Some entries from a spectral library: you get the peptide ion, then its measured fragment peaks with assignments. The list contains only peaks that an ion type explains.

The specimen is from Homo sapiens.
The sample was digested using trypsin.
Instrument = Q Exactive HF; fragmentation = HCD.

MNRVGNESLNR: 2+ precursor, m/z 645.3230
  (175.12 1000) <y1>
  (636.81 922) <parent-NH3(2+)>
  (888.45 500) <y8>
  (789.39 469) <y7>
  (636.32 316) <parent-H2O(2+)>
  (1115.53 304) <b10>
  (489.28 292) <y4>
  (801.37 261) <b7>
  (104.05 209) <imm M>
  (112.09 177) <imm R-NH3>
  (402.19 164) <b3>
  (272.13 161) <y2-NH3>
  (385.17 160) <b3-NH3>
  (158.09 122) <y1-NH3>
  (571.29 115) <y10-NH3(2+)>
  (1001.47 107) <b9>
  (514.27 106) <y9-NH3(2+)>
  (246.09 103) <b2>
  (1141.56 97) <y10-NH3>
  (1027.52 91) <y9-NH3>
  (973.49 85) <a9>
  (672.32 81) <b6>
  (1087.53 81) <a10>
  (773.37 80) <a7>
  (618.32 76) <y5>
  (522.77 75) <y9(2+)>
  (732.35 68) <y6>
Confidence: 99%

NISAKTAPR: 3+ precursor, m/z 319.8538
  (272.17 1000) <y2>
  (343.21 971) <y3>
  (84.08 941) <imm K-NH3>
  (175.12 799) <y1>
  (615.35 166) <b6>
  (136.59 154) <y2(2+)>
  (70.07 122) <imm P>
  (255.15 117) <y2-NH3>
  (158.09 112) <y1-NH3>
  (444.26 61) <y4>
  (172.11 60) <y3(2+)>
  (326.18 50) <y3-NH3>
  (587.35 46) <a6>
  (112.09 43) <imm R-NH3>
  (388.22 42) <internal SAKT>
  (254.16 34) <y2-H2O>
  (325.20 31) <y3-H2O>
  (308.18 27) <b6(2+)>
  (287.17 25) <a3>
  (228.13 24) <b2>
  (74.06 22) <imm T>
  (427.23 20) <y4-NH3>
  (426.25 19) <y4-H2O>
Confidence: 98%

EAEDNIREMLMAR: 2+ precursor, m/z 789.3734
  (780.37 1000) <parent-H2O(2+)>
  (567.30 738) <y9(2+)>
  (175.12 632) <y1>
  (724.86 333) <y12(2+)>
  (624.81 276) <y10(2+)>
  (889.44 273) <y7-NH3>
  (750.37 138) <y6>
  (621.32 133) <y5>
  (1201.57 121) <b10>
  (158.09 116) <y1-NH3>
  (229.13 106) <y2-NH3>
  (1403.64 104) <b12>
  (173.09 104) <a2>
  (246.16 89) <y2>
  (377.20 85) <y3>
  (183.08 84) <b2-H2O>
  (957.44 83) <b8>
  (689.34 80) <y11(2+)>
  (201.09 75) <b2>
  (1332.61 73) <b11>
  (112.09 63) <imm R-NH3>
  (1231.60 63) <y10-NH3>
  (1088.47 57) <b9>
  (510.28 57) <y8(2+)>
  (558.79 56) <y9-NH3(2+)>
Confidence: 99%